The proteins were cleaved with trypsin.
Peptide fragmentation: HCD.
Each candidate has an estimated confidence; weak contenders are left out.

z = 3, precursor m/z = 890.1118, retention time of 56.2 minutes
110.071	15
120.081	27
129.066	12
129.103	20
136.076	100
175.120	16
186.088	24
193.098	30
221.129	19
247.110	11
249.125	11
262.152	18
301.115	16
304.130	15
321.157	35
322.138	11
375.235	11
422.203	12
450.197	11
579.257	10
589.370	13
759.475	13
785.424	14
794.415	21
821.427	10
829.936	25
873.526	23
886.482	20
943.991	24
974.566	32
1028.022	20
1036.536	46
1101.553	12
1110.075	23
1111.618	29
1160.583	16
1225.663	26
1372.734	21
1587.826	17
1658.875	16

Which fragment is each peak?
175.12 is y1, 262.15 is y2, 375.24 is y3, 589.37 is y5, 759.48 is y7, 873.53 is y8, 974.57 is y9, 1111.62 is y10, 1225.66 is y11, 1372.73 is y12, 1587.83 is y14, 794.42 is y14 2+, 1658.88 is y15, 829.94 is y15 2+, 886.48 is y16 2+, 943.99 is y17 2+, 1036.54 is y19 2+, 1110.08 is y20 2+, 1160.58 is y21 2+, 129.07 is b2, 186.09 is b3, 450.20 is b5, 821.43 is y15-NH3 2+, 1028.02 is y19-NH3 2+, 1101.55 is y20-NH3 2+, 579.26 is b6-H2O, 422.20 is a5, 221.13 is int. TF-CO, 249.13 is int. TF, 301.12 is int. GQD, 304.13 is int. GYT-H2O, 322.14 is int. GYT, 110.07 is immonium H, 120.08 is immonium F, 136.08 is immonium Y

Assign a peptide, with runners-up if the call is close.
#1 GAGYTFGQDIASQFNHTNGLTLISR [99%]

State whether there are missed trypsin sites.
None.

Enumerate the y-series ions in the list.
y1, y2, y3, y5, y7, y8, y9, y10, y11, y12, y14, y15, y16, y17, y19, y20 and y21.

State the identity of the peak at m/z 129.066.
m/z 129.066 is assigned as b2, that is, the first 2 residues (GA), charge 1+.

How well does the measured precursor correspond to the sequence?
The calculated m/z comes out at 890.1087, for an error of +3.5 ppm.